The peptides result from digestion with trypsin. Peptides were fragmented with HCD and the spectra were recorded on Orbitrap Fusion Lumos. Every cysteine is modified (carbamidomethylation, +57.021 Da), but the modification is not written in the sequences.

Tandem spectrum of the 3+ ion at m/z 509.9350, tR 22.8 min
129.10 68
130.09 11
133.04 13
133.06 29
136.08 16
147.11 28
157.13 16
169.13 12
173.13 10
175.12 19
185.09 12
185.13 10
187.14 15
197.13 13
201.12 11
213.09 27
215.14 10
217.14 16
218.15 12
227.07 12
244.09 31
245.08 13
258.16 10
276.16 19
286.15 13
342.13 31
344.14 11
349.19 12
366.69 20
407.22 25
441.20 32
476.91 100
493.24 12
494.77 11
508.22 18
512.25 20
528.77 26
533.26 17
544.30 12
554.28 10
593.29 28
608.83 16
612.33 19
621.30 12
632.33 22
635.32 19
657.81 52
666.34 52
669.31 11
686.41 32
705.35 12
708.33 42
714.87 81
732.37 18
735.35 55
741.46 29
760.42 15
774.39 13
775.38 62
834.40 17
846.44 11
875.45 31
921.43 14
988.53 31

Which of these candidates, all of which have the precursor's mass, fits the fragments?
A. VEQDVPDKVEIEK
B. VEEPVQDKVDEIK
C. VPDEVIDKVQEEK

Answer: C

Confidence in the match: very strong, 99%
Fragment assignments: 147.11 -> y1; 276.16 -> y2; 533.26 -> y4; 632.33 -> y5; 760.42 -> y6; 875.45 -> y7; 988.53 -> y8; 494.77 -> y8^2+; 544.30 -> y9^2+; 608.83 -> y10^2+; 666.34 -> y11^2+; 714.87 -> y12^2+; 476.91 -> y12^3+; 197.13 -> b2; 441.20 -> b4; 129.10 -> y1-H2O; 130.09 -> y1-NH3; 169.13 -> a2; 342.13 -> int. PDE; 344.14 -> int. DEV; 554.28 -> int. PDEVI; 669.31 -> int. PDEVID
Likely interfering peptide: VWNLSNCK/2 at m/z 510.75, with 286.15 -> b2; 508.22 -> y4; 621.30 -> y5; 735.35 -> y6; 921.43 -> y7